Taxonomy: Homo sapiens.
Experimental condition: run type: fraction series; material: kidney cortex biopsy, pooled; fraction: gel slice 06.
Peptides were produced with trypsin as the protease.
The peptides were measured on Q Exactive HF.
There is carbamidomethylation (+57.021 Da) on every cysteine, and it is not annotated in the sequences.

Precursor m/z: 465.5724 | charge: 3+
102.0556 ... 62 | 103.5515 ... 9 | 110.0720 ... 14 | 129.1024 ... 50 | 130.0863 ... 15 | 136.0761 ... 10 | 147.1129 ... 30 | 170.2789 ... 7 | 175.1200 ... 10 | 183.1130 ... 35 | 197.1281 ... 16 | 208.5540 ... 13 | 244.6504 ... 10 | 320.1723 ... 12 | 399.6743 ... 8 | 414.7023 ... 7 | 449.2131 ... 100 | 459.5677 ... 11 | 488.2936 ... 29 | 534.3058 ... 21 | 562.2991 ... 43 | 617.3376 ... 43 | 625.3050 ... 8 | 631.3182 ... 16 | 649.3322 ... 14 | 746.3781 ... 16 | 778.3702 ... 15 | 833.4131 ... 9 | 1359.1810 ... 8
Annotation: 147.1129 = y1 +K | 488.2936 = y4 +GRQ | 244.6504 = y4 2+ | 617.3376 = y5 +E | 746.3781 = y6 +E | 833.4131 = y7 +S | 320.1723 = b2 +RY | 449.2131 = b3 +E | 562.2991 = b4 +L | 649.3322 = b5 +S | 778.3702 = b6 +E | 129.1024 = y1-H2O | 130.0863 = y1-NH3 | 631.3182 = b5-H2O | 534.3058 = a4 | 459.5677 = precursor-H2O 3+ | 102.0556 = immonium E | 136.0761 = immonium Y
Peptide call: RYELSEEGRQK
How sure: high
PTMs: none
Chemical formula: C58H95N19O21
Mass error: +0.3 ppm
Bonds covered: 7 of 10
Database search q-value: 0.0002
Species: Homo sapiens
Order taken from the database: R1-Y2, G8-Q10